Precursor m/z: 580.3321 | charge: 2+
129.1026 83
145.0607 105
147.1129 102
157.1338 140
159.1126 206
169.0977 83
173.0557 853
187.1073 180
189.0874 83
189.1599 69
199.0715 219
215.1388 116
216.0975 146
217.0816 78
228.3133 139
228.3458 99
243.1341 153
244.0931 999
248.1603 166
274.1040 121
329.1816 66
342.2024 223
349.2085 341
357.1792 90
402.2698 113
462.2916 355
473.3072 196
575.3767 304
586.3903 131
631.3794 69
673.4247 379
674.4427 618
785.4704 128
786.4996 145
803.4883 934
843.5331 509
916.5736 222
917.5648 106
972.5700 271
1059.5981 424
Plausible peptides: {"DGAIEVILTTK": 0.99}
Modifications: none; Chemical formula: C51H90N12O18; Monoisotopic mass: 1158.6496 Da; Backbone bonds with an ion: 9 of 10; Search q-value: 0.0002; Protein match: Serralysin (NCTC10529_01671, A0AAX2J4U5); Protein positions: 427-437; Organism: Kingella kingae; Observed mass: 1158.650 Da
Labelled peaks:
* 129.1026 = y1-18
* 145.0607 = a2
* 147.1129 = y1
* 173.0557 = b2
* 215.1388 = int. LT
* 216.0975 = a3
* 243.1341 = int. IE
* 244.0931 = b3
* 248.1603 = y2
* 329.1816 = a4
* 342.2024 = int. IEV
* 349.2085 = y3
* 357.1792 = b4
* 462.2916 = y4
* 575.3767 = y5
* 674.4427 = y6
* 785.4704 = y7-18
* 803.4883 = y7
* 916.5736 = y8

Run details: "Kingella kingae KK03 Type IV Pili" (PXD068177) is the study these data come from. Sample source (organism): Kingella kingae PYKK081. Sample details: strain: KK03; genotype: wild type; material: purified type IV pili; medium: chocolate agar. Peptides were produced with trypsin as the protease. Measurements were performed with Orbitrap Exploris 480 as the instrument.